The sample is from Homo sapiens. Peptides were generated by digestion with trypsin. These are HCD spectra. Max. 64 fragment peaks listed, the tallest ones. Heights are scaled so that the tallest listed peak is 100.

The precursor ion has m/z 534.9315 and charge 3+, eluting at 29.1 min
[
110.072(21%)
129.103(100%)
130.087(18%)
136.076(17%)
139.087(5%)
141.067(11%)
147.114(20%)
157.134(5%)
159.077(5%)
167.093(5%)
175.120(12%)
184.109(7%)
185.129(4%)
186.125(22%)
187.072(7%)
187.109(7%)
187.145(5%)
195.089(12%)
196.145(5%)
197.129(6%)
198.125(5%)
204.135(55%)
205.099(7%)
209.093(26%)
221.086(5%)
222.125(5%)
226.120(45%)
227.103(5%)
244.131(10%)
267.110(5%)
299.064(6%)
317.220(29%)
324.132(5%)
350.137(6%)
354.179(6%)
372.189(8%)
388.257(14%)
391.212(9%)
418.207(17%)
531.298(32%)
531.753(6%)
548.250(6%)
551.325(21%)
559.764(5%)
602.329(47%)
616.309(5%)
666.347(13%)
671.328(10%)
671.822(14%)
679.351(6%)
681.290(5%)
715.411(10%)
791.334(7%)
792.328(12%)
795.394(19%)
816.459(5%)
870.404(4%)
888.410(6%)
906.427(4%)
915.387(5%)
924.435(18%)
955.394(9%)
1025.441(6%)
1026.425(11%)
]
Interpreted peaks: imm(H) = 110.07, y1-H2O = 129.10, y1-NH3 = 130.09, imm(Y) = 136.08, y1 = 147.11, AL-CO internal = 157.13, GH-CO internal = 167.09, AL internal = 185.13, y2-H2O = 186.13, y2-NH3 = 187.11, GH internal = 195.09, y2 = 204.14, b2-H2O = 226.12, b2-NH3 = 227.10, b2 = 244.13, HE internal = 267.11, y3 = 317.22, GHE internal = 324.13, DYA internal = 350.14, b3-H2O = 354.18, b3 = 372.19, y4 = 388.26, y5 = 551.33, y10++ = 559.76, y11++ = 616.31, y6 = 666.35, y12-H2O++ = 671.33, y12-NH3++ = 671.82, b6 = 679.35, y7 = 795.39, y8-H2O = 906.43, y8 = 924.44
Best hit: N(deam)KQLGHEEDYALGK (prob. 95%)
Mods: deamidation on N1
Calculated mass: 1601.7686 Da
Mass error: +2.6 ppm
Share of listed intensity explained: 63%
Backbone bonds with an ion: 11 of 13
Order taken from the database: N1-K2, G5-H6